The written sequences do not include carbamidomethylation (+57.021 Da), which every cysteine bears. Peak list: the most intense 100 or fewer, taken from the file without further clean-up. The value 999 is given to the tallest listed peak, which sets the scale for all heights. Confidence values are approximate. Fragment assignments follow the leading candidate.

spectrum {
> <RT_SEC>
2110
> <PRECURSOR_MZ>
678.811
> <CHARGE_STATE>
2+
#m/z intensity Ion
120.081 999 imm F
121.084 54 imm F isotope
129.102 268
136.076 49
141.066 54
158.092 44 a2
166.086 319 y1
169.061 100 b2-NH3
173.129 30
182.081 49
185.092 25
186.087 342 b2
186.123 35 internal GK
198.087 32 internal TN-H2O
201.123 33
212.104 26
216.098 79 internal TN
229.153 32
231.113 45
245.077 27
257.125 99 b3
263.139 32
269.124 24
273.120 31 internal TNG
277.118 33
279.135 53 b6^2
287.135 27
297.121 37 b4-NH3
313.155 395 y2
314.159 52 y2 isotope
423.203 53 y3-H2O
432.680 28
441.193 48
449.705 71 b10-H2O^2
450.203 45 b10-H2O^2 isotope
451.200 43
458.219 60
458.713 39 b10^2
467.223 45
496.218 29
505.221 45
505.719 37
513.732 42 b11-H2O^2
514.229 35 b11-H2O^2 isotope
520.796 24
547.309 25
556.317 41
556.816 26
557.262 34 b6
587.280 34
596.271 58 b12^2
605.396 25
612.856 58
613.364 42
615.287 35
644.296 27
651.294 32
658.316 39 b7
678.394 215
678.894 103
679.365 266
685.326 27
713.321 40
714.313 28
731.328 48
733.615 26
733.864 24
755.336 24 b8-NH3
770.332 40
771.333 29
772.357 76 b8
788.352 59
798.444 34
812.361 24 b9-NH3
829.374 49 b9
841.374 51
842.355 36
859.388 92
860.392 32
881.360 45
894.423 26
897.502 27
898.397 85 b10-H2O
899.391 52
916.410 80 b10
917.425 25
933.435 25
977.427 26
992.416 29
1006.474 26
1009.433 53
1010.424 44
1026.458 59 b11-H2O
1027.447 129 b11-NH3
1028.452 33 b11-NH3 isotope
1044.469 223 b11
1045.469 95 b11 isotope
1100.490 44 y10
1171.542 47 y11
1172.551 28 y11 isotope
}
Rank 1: ANAGKDTNGSQFF (0.99)
Modified residues: none
Explained intensity: 58%
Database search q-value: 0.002
Protein match: Peptidyl-prolyl cis-trans isomerase B (PPIB, P23284)
Position in protein: 141-153
Taxon: Homo sapiens
Specificity: one end was not made by the enzyme
Order taken from the database: A1-N2, G4-D6

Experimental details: In terms of species, the sample is from Homo sapiens. The sample: strain: HEK 293T; extract: chymotrypsin digest. Protease: chymotrypsin. The instrument was Q Exactive, and the fragmentation method was HCD.